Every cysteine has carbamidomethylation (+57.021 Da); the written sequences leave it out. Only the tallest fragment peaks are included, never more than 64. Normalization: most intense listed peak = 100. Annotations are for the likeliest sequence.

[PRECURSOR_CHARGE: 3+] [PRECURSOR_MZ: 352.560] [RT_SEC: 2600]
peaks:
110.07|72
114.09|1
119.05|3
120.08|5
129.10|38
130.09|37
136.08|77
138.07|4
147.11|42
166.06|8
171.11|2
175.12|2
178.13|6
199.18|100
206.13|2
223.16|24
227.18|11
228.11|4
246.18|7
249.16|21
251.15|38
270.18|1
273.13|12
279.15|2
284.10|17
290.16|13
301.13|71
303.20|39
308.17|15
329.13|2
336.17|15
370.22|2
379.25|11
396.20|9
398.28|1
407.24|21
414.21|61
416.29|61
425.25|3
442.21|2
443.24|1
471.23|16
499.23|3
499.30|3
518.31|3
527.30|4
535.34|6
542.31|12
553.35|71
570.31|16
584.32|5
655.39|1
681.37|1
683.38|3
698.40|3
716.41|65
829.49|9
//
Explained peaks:
147.11: y(1) +K
246.18: y(2) +V
303.20: y(3) +G
416.29: y(4) +L
553.35: y(5) +H
716.41: y(6) +Y
829.49: y(7) +I
227.18: b(2) +LI
129.10: y(1)-H2O
130.09: y(1)-NH3
398.28: y(4)-H2O
199.18: a(2)
171.11: int(LG)
223.16: int(HL-CO)
251.15: int(HL)
270.18: int(LGV)
273.13: int(YH-CO)
301.13: int(YH)
308.17: int(HLG)
407.24: int(HLGV)
414.21: int(IYH)
471.23: int(YHLG)
527.30: int(IIYH)
110.07: H immonium
136.08: Y immonium
Call: LIIYHLGVK (0.99)
PTMs: none; Molecular formula: C52H86N12O11; Calculated monoisotopic mass: 1054.6539 Da; Share of listed intensity explained: 83%; Backbone bonds with an ion: 7 of 8; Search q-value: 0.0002; Observed mass: 1054.658 Da; Residues whose order the peaks leave open: none

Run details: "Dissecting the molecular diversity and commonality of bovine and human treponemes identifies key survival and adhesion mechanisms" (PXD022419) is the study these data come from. Conditions of this sample: material: cell pellet. The protein sample was treated with trypsin for digestion. Spectrometer: Q Exactive.